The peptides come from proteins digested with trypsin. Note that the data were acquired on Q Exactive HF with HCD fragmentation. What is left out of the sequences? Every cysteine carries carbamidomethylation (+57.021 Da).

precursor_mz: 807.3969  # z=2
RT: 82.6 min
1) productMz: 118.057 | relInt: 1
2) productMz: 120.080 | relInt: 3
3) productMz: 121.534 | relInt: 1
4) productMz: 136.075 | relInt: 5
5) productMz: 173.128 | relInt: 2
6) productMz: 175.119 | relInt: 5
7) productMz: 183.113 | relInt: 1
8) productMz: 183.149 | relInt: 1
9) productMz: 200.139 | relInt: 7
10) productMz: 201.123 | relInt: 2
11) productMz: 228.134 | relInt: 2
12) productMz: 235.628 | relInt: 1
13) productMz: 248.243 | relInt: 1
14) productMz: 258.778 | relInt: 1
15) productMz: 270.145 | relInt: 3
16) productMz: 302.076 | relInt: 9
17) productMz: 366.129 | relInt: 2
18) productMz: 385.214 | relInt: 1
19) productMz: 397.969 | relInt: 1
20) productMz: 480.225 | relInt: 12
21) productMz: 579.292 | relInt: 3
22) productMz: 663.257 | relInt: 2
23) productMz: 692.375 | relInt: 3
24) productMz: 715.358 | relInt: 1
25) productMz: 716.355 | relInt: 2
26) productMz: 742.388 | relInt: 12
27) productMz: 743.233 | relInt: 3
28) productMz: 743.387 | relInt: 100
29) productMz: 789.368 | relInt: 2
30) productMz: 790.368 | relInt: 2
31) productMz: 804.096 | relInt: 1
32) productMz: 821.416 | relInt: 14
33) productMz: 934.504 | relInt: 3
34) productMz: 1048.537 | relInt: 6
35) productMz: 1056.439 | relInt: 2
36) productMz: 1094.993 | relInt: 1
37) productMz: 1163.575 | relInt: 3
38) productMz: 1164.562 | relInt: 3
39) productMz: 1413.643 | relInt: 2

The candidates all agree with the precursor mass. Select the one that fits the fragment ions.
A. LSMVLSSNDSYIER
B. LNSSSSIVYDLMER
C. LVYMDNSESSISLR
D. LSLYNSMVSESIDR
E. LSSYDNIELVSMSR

E = LSSYDNIELVSMSR. b and y ions with a match: 3 for A, 2 for B, 1 for C, 3 for D and 10 for E.

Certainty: 99%
Marked peaks: 175.119 is y1 +R, 480.225 is y4 +SMS, 579.292 is y5 +V, 692.375 is y6 +L, 821.416 is y7 +E, 934.504 is y8 +I, 1048.537 is y9 +N, 1163.575 is y10 +D, 1413.643 is y12 +SY, 201.123 is b2 +LS, 183.113 is b2-H2O, 270.145 is b3-H2O, 663.257 is b6-NH3, 173.128 is a2, 366.129 is internal-SYD, 136.075 is imm. Y